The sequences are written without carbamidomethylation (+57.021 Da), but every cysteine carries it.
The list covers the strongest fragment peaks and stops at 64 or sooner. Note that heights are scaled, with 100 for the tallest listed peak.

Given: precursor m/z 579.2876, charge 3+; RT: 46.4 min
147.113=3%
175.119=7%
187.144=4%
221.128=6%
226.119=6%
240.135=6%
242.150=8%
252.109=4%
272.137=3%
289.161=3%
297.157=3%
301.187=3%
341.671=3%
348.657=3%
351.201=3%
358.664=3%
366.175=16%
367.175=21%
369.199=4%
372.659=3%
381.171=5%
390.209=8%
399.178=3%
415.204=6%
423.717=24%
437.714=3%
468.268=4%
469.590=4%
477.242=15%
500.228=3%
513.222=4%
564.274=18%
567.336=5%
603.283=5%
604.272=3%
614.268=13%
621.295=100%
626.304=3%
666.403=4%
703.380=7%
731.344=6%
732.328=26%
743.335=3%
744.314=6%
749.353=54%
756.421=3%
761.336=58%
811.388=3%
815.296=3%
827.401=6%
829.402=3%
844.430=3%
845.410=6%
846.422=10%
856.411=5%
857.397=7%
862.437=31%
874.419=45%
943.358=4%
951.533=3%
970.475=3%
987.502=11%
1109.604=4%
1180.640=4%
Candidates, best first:
* TFNHNFILQGSSTNR: 99%
Elemental formula: C75H114N24O24; Monoisotopic mass: 1734.8438 Da; Precursor error: -1.6 ppm; Cleavages seen: 11 of 14; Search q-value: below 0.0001; Organism: Homo sapiens
Fragment annotation:
175.119 → y1+
289.161 → y2+
390.209 → y3+
477.242 → y4+
564.274 → y5+
621.295 → y6+
749.353 → y7+
862.437 → y8+
500.228 → b4+
614.268 → b5+
761.336 → b6+
381.171 → b6++
874.419 → b7+
437.714 → b7++
987.502 → b8+
272.137 → y2-NH3+
603.283 → y6-H2O+
604.272 → y6-NH3+
731.344 → y7-H2O+
732.328 → y7-NH3+
366.175 → y7-H2O++
844.430 → y8-H2O+
845.410 → y8-NH3+
744.314 → b6-NH3+
372.659 → b6-NH3++
856.411 → b7-H2O+
857.397 → b7-NH3+
970.475 → b8-NH3+
221.128 → a2+
846.422 → a7+
242.150 → internal-LQ
252.109 → internal-NH
399.178 → internal-FNH
513.222 → internal-FNHN

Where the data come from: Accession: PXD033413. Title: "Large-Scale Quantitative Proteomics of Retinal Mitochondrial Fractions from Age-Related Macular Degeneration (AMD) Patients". Sample: Homo sapiens. The sample: material: retinal pigment epithelium, organelle-enriched fraction; clinical group: no AMD (Minnesota Grading System stage 1). Peptides were generated by digestion with trypsin. Spectra were acquired on Orbitrap Fusion Lumos.